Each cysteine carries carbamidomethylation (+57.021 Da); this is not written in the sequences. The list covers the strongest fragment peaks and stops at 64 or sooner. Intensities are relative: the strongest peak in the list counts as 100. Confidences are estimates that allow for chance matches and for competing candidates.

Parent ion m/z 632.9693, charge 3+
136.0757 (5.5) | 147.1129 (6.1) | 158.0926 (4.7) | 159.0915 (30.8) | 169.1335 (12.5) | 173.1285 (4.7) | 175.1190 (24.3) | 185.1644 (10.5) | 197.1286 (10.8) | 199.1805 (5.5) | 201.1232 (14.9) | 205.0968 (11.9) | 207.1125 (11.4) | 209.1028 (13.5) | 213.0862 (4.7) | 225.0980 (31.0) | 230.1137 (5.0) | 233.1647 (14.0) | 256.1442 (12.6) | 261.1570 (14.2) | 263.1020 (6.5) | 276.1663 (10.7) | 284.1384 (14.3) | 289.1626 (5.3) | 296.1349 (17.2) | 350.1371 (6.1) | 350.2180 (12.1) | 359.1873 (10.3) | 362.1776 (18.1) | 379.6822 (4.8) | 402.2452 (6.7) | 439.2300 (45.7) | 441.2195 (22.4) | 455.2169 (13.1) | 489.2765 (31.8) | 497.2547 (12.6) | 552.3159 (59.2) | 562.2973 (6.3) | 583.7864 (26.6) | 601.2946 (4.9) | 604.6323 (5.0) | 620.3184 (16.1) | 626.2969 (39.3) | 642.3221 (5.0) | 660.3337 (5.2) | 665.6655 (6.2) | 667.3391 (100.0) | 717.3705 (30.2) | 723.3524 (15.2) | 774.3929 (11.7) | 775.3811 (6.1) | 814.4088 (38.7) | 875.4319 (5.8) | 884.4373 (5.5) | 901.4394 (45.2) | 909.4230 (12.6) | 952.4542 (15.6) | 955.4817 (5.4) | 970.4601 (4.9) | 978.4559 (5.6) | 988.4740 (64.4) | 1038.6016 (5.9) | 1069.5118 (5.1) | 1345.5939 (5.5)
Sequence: VLHM[Oxidation]EPWSSFDIYTR 99%
Chemical formula: C87H125N21O25S
Error: -0.8 ppm
Species: Homo sapiens
Assigned peaks: 667.3391: y5, 988.4740: y8, 552.3159: y4, 439.2300: y3, 901.4394: y7, 626.2969: b5, 814.4088: y6, 159.0915: immonium W, 175.1190: y1, 362.1776: b6²⁺, 723.3524: b6, 284.1384: int(PW), 455.2169: b7²⁺, 909.4230: b7, 256.1442: int(PW-CO), 497.2547: b4, 350.2180: b3, 276.1663: y2, 185.1644: a2, 263.1020: int(FD), 562.2973: b5-CH4SO, 350.1371: int(SFD), 978.4559: b8-H2O, 136.0757: immonium Y, 1345.5939: b11, 970.4601: y8-H2O, 158.0926: y1-NH3

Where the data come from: Sample origin: Homo sapiens. Recorded for this sample: method: label-free. Cleavage enzyme: trypsin. The experiment used HCD for fragmentation.